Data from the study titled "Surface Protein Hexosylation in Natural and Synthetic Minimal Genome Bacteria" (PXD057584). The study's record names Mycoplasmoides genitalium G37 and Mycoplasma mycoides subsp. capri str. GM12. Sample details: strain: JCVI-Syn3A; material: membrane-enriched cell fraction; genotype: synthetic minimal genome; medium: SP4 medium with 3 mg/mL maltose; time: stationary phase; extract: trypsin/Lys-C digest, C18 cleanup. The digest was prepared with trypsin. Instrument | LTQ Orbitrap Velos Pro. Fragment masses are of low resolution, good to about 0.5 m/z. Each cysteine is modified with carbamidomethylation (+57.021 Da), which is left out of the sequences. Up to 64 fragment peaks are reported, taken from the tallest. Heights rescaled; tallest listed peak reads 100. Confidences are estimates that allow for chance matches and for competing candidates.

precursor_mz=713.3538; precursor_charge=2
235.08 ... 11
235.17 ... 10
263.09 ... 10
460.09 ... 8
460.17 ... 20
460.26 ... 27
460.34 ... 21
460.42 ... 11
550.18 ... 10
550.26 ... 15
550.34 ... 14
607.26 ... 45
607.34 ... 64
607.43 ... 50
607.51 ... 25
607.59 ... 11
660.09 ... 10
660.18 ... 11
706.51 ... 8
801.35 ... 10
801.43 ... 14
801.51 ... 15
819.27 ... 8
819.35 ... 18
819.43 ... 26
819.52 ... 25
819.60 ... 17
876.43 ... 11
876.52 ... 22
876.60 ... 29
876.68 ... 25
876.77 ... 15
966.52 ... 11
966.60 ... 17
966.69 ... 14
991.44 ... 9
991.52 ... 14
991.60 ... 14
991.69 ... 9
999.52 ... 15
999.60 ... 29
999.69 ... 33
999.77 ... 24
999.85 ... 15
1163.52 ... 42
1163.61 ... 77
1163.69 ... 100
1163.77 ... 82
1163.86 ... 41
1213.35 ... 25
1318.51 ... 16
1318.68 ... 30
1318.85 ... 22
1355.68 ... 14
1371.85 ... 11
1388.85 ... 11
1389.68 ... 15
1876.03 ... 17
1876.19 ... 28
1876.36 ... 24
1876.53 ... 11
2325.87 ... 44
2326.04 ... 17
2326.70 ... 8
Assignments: 460.26 y4 | 607.51 y5 +F | 706.51 y6 +V | 876.60 y8 +GL | 991.52 y9 +D | 1163.69 y11 +GD | 263.09 b2 +YV | 550.26 b5 +GDD | 966.60 b9 | 801.43 b8-H2O | 235.08 a2 | 819.27 b8 or y7
Leading candidate: YVGDDGLVFGIDR
Certainty: 99%
Could also be: none close
Modified residues: none
Elemental formula: C64H96N16O21
Precursor mass error: -0.4 ppm
Cleavages seen: 6 of 12
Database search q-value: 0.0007
Source protein: Transketolase (tkt, A0AAE2EHI4)
Location: 613-625